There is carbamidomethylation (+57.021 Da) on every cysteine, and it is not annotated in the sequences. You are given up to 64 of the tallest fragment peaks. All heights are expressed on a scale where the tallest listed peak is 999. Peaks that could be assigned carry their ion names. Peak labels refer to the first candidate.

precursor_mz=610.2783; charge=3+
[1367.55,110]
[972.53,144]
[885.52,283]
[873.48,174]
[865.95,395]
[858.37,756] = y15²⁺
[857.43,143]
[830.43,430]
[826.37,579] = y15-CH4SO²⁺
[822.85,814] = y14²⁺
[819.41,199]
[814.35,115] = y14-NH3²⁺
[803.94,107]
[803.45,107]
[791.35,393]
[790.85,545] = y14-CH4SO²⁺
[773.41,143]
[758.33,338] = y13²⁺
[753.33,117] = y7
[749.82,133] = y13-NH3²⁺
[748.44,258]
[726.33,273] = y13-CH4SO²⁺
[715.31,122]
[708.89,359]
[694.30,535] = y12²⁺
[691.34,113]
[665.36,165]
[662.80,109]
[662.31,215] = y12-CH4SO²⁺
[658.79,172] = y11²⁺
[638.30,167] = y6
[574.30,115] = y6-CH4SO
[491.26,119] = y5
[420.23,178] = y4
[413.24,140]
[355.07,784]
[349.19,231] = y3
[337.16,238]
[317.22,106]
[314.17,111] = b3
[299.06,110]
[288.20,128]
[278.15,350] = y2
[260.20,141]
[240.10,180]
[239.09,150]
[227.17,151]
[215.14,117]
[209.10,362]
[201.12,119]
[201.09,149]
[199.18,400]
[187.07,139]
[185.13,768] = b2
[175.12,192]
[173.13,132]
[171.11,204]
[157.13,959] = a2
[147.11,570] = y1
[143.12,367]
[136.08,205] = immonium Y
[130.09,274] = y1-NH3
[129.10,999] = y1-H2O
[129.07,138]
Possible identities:
* LAEQAERYDDM(ox)AAAMK	99%
Modified residues: oxidation on M11; Calculated monoisotopic mass: 1827.8131 Da; Mass error: -0.0 ppm; Intensity explained: 54%; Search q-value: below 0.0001; Precursor neutral mass: 1827.813 Da; Order not shown by the fragments: E6-D9

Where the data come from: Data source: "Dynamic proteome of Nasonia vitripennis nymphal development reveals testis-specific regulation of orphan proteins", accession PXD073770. Taxonomy: Nasonia vitripennis. Protein digestion was performed with trypsin. For these measurements the instrument was Q Exactive HF.